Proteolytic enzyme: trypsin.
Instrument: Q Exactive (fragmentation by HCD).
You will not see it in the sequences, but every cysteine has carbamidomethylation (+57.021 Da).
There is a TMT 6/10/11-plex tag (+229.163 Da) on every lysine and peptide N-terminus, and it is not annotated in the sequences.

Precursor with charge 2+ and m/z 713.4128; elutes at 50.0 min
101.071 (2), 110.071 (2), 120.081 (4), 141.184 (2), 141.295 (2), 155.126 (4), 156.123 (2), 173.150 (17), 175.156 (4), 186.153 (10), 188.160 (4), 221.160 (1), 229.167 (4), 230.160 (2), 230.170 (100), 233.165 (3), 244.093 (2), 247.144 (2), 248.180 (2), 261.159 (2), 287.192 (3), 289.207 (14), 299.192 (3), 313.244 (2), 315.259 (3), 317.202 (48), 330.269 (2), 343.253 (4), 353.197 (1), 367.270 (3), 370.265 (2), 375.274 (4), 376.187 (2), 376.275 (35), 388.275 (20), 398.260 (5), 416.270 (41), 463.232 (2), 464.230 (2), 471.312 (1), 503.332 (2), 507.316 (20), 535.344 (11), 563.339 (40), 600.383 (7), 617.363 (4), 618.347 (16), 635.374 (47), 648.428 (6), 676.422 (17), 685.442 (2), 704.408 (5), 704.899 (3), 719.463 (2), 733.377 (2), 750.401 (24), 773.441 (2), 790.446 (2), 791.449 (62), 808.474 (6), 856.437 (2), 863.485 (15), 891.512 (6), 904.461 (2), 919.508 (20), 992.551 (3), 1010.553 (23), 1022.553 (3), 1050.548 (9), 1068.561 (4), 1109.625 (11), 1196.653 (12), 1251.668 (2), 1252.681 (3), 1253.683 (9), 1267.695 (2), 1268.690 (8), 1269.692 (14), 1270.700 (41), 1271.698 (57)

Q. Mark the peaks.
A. 376.275 (y(1)) | 507.316 (y(2)) | 635.374 (y(3)) | 750.401 (y(4)) | 863.485 (y(5)) | 1010.553 (y(6)) | 1109.625 (y(7)) | 317.202 (b(1)) | 416.270 (b(2)) | 563.339 (b(3)) | 676.422 (b(4)) | 791.449 (b(5)) | 919.508 (b(6)) | 1050.548 (b(7)) | 617.363 (y(3)-H2O) | 618.347 (y(3)-NH3) | 733.377 (y(4)-NH3) | 992.551 (y(6)-H2O) | 398.260 (b(2)-H2O) | 773.441 (b(5)-H2O) | 289.207 (a(1)) | 388.275 (a(2)) | 535.344 (a(3)) | 648.428 (a(4)) | 891.512 (a(6)) | 1022.553 (a(7)) | 704.408 (precursor-H2O++) | 704.899 (precursor-NH3++) | 233.165 (internal FL-CO) | 244.093 (internal DQ) | 247.144 (internal VF) | 261.159 (internal FL) | 376.187 (internal FLD) | 101.071 (imm Q) | 120.081 (imm F) | 230.170 (tag ion)

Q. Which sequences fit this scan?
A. SVFLDQMK (confident)

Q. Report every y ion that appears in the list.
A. y1, y2, y3, y4, y5, y6 and y7.